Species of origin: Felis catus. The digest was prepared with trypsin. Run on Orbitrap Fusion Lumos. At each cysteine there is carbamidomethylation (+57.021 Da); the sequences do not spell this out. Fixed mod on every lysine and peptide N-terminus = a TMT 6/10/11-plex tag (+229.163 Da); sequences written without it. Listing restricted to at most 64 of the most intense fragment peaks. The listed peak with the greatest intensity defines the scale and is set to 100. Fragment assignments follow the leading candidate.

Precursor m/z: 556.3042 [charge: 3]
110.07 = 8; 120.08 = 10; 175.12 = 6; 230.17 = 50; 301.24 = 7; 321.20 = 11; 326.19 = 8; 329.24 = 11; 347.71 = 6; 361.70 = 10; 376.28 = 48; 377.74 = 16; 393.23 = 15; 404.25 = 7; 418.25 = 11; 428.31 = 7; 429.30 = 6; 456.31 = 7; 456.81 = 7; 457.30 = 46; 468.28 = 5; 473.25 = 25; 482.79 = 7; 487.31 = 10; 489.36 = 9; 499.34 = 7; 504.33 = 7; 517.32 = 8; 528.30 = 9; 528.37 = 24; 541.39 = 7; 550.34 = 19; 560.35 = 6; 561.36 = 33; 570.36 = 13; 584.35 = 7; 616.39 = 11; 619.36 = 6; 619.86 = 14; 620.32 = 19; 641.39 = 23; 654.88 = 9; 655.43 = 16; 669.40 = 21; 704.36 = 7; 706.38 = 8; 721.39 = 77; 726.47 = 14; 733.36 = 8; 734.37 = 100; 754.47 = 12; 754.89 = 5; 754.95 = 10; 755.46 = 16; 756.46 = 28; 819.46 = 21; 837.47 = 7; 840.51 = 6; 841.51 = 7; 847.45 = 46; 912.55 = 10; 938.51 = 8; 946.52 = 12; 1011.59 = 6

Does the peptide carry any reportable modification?
No modifications to list.

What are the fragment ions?
- 376.28: y1 +K
- 504.33: y2 +Q
- 561.36: y3 +G
- 721.39: y4 +C
- 473.25: b2 +NE
- 620.32: b3 +F
- 734.37: b4 +N
- 847.45: b5 +L
- 946.52: b6 +V
- 487.31: y2-NH3
- 704.36: y4-NH3
- 706.38: a4
- 819.46: a5
- 120.08: immonium F
- 230.17: cleaved tag

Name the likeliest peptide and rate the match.
NEFNLVCGQK, probability 99%

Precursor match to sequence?
We calculate m/z 556.3044, so the error is -0.4 ppm.

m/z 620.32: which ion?
The ion at m/z 620.32 is b3, corresponding to the first 3 residues (NEF), charge 1+.

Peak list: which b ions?
b2, b3, b4, b5 and b6.

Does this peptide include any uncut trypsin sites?
None were missed.